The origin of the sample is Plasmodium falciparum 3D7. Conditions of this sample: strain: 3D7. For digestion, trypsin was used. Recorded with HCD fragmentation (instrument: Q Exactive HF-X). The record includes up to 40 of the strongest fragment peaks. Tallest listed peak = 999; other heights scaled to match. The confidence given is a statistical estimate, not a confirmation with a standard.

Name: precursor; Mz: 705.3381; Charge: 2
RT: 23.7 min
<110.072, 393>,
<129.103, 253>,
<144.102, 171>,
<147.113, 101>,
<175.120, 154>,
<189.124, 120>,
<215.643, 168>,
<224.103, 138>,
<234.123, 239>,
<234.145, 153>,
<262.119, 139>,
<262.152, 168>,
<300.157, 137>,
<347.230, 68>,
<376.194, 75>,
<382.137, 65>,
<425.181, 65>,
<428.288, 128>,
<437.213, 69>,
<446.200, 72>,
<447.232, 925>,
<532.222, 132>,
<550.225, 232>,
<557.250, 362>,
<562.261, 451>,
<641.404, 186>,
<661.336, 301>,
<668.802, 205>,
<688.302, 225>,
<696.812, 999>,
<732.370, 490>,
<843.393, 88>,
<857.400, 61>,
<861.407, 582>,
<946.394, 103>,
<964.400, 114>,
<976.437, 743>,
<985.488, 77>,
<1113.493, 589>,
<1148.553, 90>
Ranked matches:
* NFYKEHEDISK (very high, 99%)
Elemental formula: C63H92N16O21
Calculated mass: 1408.6623 Da
Precursor mass error: -0.5 ppm
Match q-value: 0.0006
Order not fixed by the main ion series: N1-F2, E5-D8
Labelled peaks: 110.072 [Imm-H]; 129.103 [y1-18]; 147.113 [y1]; 234.123 [a2]; 234.145 [y2]; 262.119 [b2]; 347.230 [y3]; 382.137 [internal-HED]; 425.181 [b3]; 532.222 [b8^2]; 857.400 [y7]; 985.488 [y8]; 1148.553 [y9]